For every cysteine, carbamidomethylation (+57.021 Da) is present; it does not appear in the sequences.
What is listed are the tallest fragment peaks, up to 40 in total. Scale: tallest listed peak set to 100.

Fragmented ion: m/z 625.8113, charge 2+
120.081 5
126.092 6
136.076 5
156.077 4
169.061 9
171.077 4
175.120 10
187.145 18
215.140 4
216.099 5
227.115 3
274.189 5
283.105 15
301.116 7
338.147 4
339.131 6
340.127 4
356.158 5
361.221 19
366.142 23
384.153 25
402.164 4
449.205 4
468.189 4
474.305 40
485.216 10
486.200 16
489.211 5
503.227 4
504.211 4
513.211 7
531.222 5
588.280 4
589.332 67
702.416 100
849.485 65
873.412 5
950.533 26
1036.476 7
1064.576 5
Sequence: TLYDK(+42.01)VFDAH (prob. 75%)
Annotation: 187.145 a2; 1036.476 y8; 126.092 K(ac)-NH3 immonium; 489.211 y4; 120.081 F immonium; 873.412 y7; 136.076 Y immonium; 215.140 b2; 588.280 y5; 156.077 y1; 227.115 y2

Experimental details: Species: Saccharomyces cerevisiae. Sample details: material: cells; medium: medium lacking leucine and uracil. Proteins were proteolysed with trypsin. Tandem mass spectra were obtained on Orbitrap Eclipse by means of HCD fragmentation.